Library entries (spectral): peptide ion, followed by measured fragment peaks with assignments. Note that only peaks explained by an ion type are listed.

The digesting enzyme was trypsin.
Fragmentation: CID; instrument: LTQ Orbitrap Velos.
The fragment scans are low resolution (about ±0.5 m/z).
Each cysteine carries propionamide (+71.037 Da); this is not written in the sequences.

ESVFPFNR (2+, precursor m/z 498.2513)
[267.09, 37] "y4++";
[289.19, 11] "y2";
[298.10, 57] "b3-H2O";
[316.08, 23] "b3";
[340.65, 71] "y5++";
[435.23, 29] "a4";
[436.22, 28] "y3";
[445.19, 340] "b4-H2O";
[446.23, 12] "b4-H2O isotope";
[463.22, 48] "b4";
[489.25, 144] "p-H2O++";
[533.30, 1000] "y4";
[534.32, 38] "y4 isotope";
[680.39, 179] "y5";
[681.43, 15] "y5 isotope";
[779.45, 40] "y6"
Confidence: secure